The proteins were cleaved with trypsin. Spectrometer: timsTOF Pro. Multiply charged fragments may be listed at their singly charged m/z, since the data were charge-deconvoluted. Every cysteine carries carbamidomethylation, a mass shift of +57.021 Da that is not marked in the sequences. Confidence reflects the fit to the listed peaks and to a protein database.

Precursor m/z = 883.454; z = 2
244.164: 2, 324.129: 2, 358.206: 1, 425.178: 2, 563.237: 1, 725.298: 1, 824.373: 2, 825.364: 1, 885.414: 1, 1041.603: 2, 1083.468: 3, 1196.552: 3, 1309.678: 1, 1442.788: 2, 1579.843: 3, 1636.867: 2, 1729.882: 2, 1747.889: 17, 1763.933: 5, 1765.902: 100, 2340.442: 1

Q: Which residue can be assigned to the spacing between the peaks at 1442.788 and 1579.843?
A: A difference of 137.055 is observed; it matches histidine (H), residue mass 137.059.

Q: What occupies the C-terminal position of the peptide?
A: K = lysine.

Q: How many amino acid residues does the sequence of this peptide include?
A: Length: 15 residues.

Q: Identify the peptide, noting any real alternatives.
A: EGHTHYVMQIVINPK
Assignment confidence: 99%
Next best: -

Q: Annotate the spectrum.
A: 1765.902: parent, 1196.552: b10, 1083.468: b9, 1579.843: y13, 1041.603: y9, 324.129: b3, 824.373: b7, 1636.867: y14, 244.164: y2, 425.178: b4, 1442.788: y12, 358.206: y3, 725.298: b6

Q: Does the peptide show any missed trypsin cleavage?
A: There are none.

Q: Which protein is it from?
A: Coatomer subunit beta' (Copb2, O55029), residues 139 to 153.

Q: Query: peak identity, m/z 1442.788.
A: The peak at m/z 1442.788 belongs to y12, i.e. the last 12 residues (THYVMQIVINPK), charge 1+.

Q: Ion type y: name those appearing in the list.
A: y2, y3, y9, y12, y13 and y14.